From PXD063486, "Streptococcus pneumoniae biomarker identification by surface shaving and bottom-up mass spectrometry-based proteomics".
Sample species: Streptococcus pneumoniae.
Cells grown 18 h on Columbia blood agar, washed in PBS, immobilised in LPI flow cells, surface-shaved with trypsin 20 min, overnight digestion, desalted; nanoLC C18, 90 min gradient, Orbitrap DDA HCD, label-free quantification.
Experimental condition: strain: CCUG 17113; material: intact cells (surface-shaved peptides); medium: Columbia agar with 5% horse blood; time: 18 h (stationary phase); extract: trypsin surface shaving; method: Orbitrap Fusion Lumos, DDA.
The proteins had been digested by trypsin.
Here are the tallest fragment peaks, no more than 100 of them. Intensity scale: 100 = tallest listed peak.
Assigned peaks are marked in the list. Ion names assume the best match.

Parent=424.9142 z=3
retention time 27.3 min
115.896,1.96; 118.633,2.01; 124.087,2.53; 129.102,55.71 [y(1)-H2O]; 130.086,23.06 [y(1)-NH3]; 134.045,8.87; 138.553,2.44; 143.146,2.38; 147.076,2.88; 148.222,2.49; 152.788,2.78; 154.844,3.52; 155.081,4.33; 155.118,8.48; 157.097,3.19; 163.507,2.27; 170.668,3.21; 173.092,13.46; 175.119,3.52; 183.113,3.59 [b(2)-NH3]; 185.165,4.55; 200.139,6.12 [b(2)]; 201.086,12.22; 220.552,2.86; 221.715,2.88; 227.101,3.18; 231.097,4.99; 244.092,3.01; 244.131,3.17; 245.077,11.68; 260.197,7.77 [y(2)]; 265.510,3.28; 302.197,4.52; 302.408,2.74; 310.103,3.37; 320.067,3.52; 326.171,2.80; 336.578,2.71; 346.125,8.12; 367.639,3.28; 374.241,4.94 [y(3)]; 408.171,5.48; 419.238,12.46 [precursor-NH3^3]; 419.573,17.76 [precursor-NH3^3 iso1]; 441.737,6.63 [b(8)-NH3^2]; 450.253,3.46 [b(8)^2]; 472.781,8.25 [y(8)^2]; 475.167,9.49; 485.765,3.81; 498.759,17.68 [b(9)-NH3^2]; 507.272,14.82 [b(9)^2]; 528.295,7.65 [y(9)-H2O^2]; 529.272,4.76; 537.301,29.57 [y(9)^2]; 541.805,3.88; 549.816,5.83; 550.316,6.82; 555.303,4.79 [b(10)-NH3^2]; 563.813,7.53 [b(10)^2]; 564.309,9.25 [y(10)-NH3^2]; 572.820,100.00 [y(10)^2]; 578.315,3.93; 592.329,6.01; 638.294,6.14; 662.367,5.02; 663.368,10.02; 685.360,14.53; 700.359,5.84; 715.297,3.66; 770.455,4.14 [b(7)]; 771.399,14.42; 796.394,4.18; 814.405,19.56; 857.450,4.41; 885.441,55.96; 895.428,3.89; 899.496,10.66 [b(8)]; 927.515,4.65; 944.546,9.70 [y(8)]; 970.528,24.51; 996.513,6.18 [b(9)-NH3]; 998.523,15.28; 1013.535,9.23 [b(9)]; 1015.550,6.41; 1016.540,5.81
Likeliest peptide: KAEATRLENIK, probability 99%
Error: +0.8 ppm; Matched intensity: 48%; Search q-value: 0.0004; Precursor neutral mass: 1271.721 Da; Residues the ladder does not order: A4-L7